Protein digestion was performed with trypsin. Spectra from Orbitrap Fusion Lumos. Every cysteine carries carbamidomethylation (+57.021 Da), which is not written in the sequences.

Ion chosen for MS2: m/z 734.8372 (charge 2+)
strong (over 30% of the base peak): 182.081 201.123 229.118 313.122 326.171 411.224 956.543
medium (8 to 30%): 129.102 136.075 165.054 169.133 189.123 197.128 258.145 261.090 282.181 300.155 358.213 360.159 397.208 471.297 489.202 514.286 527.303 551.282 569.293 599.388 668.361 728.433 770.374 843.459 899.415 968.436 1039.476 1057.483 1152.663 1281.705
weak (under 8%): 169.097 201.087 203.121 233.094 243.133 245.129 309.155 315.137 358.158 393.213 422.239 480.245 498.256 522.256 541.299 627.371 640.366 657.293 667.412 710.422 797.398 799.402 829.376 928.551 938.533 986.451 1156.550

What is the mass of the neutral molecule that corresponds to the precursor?
Multiplying (m/z − 1.00728) by 2 gives a neutral mass of 1467.660 Da.

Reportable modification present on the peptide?
Modifications to report: none.

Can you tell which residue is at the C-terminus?
The residue is tyrosine (Y).

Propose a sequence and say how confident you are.
DLMEPALESAVMY - 99%

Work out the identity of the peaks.
136.075 → imm. Y
182.081 → y1+
201.123 → a2+
229.118 → b2+
258.145 → int SAV
282.181 → int PAL
313.122 → y2+
360.159 → b3+
411.224 → int EPAL
489.202 → b4+
498.256 → int PALES
569.293 → int PALESA
657.293 → b6+
770.374 → b7+
899.415 → b8+
968.436 → b9-H2O+
986.451 → b9+
1039.476 → b10-H2O+
1057.483 → b10+
1156.550 → b11+

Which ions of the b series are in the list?
b2, b3, b4, b6, b7, b8, b9, b10 and b11.

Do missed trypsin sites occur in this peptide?
Zero.

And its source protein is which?
Rab effector MyRIP (MYRIP, Q8NFW9), residues 847 to 859.